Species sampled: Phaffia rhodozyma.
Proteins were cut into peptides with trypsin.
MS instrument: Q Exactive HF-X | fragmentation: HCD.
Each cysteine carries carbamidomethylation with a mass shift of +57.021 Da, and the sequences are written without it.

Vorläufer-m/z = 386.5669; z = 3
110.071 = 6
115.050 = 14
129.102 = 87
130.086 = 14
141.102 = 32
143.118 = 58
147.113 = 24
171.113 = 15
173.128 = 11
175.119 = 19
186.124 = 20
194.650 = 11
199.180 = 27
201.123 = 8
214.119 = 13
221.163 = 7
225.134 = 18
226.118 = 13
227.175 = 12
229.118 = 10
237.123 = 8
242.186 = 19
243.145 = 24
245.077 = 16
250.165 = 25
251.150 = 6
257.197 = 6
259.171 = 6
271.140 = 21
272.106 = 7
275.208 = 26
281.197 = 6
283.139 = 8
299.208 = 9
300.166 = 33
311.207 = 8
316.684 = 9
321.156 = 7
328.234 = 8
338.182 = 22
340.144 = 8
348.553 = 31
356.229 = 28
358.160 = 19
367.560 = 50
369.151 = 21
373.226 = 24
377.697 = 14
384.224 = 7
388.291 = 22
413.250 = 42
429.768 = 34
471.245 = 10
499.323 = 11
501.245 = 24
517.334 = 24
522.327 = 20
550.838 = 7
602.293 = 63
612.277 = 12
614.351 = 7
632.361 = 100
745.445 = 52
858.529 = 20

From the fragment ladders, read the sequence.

The precursor sits at m/z 386.5669 with charge 3+, so the neutral mass is 1156.679 Da.

y ions, from the C-terminus, starting at water plus a proton (19.018):
y1 147.113: +128.095 = K
y2 275.208: +128.095 = K
y3 388.291: +113.083 = L/I
y4 517.334: +129.043 = E
y5 632.361: +115.027 = D
y6 745.445: +113.084 = L/I
y7 858.529: +113.084 = L/I
Taking the last y ion from MH+ leaves 299.16 = possibly L/I + W (order not shown)

In the b series, reading runs from the N-terminus and begins at a proton (1.007):
b2 300.166: +299.159 = possibly L/I + W (order not shown)
b3 413.250: +113.084 = L/I

These steps get as far as [299.159 Da]LLDELKK, leaving the gaps open. Mass does not tell L from I, so L stands for either.

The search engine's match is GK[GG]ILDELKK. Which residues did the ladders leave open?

GK[GG] accounts for the 299.159 gap (calc. 299.159).
The whole peptide comes to 1156.682 Da, against 1156.679 measured.

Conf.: firm, 99%
Fragment assignments:
- 632.36: y5
- 129.10: y1-H2O
- 745.45: y6
- 367.56: y8+++
- 413.25: b3
- 429.77: y7++
- 300.17: b2
- 275.21: y2
- 250.17: y4-H2O++
- 517.33: y4
- 373.23: y6++
- 147.11: y1
- 388.29: y3
- 858.53: y7
- 358.16: LDE internal
- 130.09: y1-NH3
- 499.32: y4-H2O
- 194.65: y3++
- 471.25: ILDE internal
- 316.68: y5++
- 283.14: b2-NH3
- 614.35: y5-H2O
- 550.84: y8++
- 259.17: y4++
- 257.20: y2-H2O